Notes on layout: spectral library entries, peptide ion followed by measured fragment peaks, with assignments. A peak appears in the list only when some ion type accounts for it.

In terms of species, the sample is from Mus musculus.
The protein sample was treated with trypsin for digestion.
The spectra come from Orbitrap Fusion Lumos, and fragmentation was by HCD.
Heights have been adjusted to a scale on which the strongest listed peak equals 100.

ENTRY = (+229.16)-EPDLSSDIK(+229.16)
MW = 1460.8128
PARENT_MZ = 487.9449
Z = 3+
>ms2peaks
147.076 : 2 <internal SS-CO>
157.061 : 6 <internal SS-H2O>
175.071 : 3 <internal SS>
183.113 : 2 <internal LS-H2O>
201.123 : 7 <internal LS>
203.066 : 2 <internal SD>
213.087 : 3 <internal PD>
230.170 : 23 <intact tag>
272.088 : 3 <internal SSD-H2O>
290.098 : 2 <internal SSD>
331.218 : 8 <a1>
359.213 : 36 <b1>
359.249 : 2 <y1-NH3>
376.276 : 81 <y1>
456.265 : 4 <b2>
553.282 : 1 <b3-H2O>
571.292 : 100 <b3>
586.377 : 1 <y3-H2O>
604.386 : 14 <y3>
656.381 : 3 <a4>
673.408 : 2 <y4-H2O>
684.376 : 18 <b4>
691.418 : 9 <y4>
753.397 : 6 <b5-H2O>
771.408 : 3 <b5>
778.449 : 4 <y5>
840.431 : 1 <b6-H2O>
973.465 : 6 <b7>
//
Confidence: very high

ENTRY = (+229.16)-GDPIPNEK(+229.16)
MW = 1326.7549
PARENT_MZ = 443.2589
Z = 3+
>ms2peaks
184.108 : 3 <internal PN-CO>
212.103 : 9 <internal PN>
230.170 : 27 <intact tag>
259.197 : 3 <a1>
287.192 : 11 <b1>
341.146 : 2 <internal PNE>
350.198 : 4 <y4-NH3(2+)>
358.711 : 4 <y4(2+)>
376.276 : 25 <y1>
384.208 : 6 <b2-H2O>
402.219 : 100 <b2>
471.276 : 5 <a3>
487.308 : 5 <y2-H2O>
499.272 : 63 <b3>
505.318 : 25 <y2>
584.360 : 32 <a4>
601.350 : 2 <y3-H2O>
602.335 : 17 <y3-NH3>
612.355 : 17 <b4>
619.361 : 52 <y3>
699.387 : 4 <y4-NH3>
716.413 : 31 <y4>
//
Confidence: very high

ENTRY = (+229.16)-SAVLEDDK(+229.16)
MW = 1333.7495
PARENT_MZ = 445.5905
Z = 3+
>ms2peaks
215.139 : 3 <internal LE-CO>
230.170 : 23 <intact tag>
243.134 : 2 <internal LE>
289.207 : 3 <a1>
317.202 : 15 <b1>
360.244 : 17 <a2>
370.229 : 3 <b2-H2O>
376.276 : 40 <y1>
388.239 : 82 <b2>
459.313 : 27 <a3>
473.292 : 1 <y2-H2O>
487.308 : 100 <b3>
491.302 : 26 <y2>
572.396 : 4 <a4>
588.318 : 2 <y3-H2O>
600.391 : 22 <b4>
606.329 : 28 <y3>
717.361 : 10 <y4-H2O>
729.433 : 2 <b5>
735.371 : 11 <y4>
//
Confidence: very high

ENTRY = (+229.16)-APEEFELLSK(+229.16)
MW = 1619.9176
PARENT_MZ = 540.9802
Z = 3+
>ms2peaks
120.081 : 40 <Imm-F>
215.139 : 3 <internal EL-CO>
227.102 : 2 <internal PE>
230.170 : 18 <intact tag>
243.134 : 1 <internal EL>
249.123 : 2 <internal EF-CO>
259.108 : 1 <internal EF-H2O>
273.212 : 6 <a1>
277.118 : 8 <internal EF>
301.207 : 23 <b1>
356.145 : 3 <internal PEE>
376.276 : 28 <y1>
398.260 : 1 <b2>
445.297 : 2 <y2-H2O>
463.308 : 100 <y2>
499.308 : 3 <a3>
503.213 : 1 <internal PEEF>
527.303 : 20 <b3>
558.381 : 4 <y3-H2O>
576.392 : 47 <y3>
628.350 : 12 <a4>
632.256 : 2 <internal PEEFE>
638.335 : 2 <b4-H2O>
656.345 : 89 <b4>
671.463 : 1 <y4-H2O>
689.476 : 17 <y4>
775.418 : 13 <a5>
785.402 : 3 <b5-H2O>
800.507 : 2 <y5-H2O>
803.413 : 41 <b5>
818.518 : 4 <y5>
904.460 : 21 <a6>
914.444 : 1 <b6-H2O>
932.455 : 82 <b6>
1017.544 : 3 <a7>
1045.539 : 12 <b7>
//
Confidence: very high

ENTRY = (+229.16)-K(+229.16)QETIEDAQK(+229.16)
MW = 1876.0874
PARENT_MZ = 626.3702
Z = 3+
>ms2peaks
230.170 : 71 <intact tag>
294.218 : 7 <b1(2+)>
358.247 : 10 <b2(2+)>
376.276 : 48 <y1>
422.768 : 48 <b3(2+)>
464.286 : 7 <b4-H2O(2+)>
473.292 : 57 <b4(2+)>
487.308 : 11 <y2-NH3>
504.334 : 21 <y2>
529.834 : 20 <b5(2+)>
575.371 : 64 <y3>
587.428 : 11 <b1>
594.355 : 24 <b6(2+)>
620.366 : 17 <p-H2O(3+)>
651.869 : 100 <b7(2+)>
687.388 : 19 <b8(2+)>
690.398 : 38 <y4>
751.417 : 14 <b9(2+)>
801.430 : 9 <y5-H2O>
819.440 : 43 <y5>
844.529 : 15 <b3>
917.581 : 7 <a4>
932.523 : 20 <y6>
945.575 : 15 <b4>
1030.665 : 6 <a5>
1033.573 : 18 <y7>
1058.658 : 9 <b5>
1144.603 : 11 <y8-H2O>
1162.612 : 7 <y8>
1187.703 : 6 <b6>
1290.674 : 11 <y9>
1302.729 : 28 <b7>
1373.766 : 8 <b8>
1501.822 : 6 <b9>
//
Confidence: very high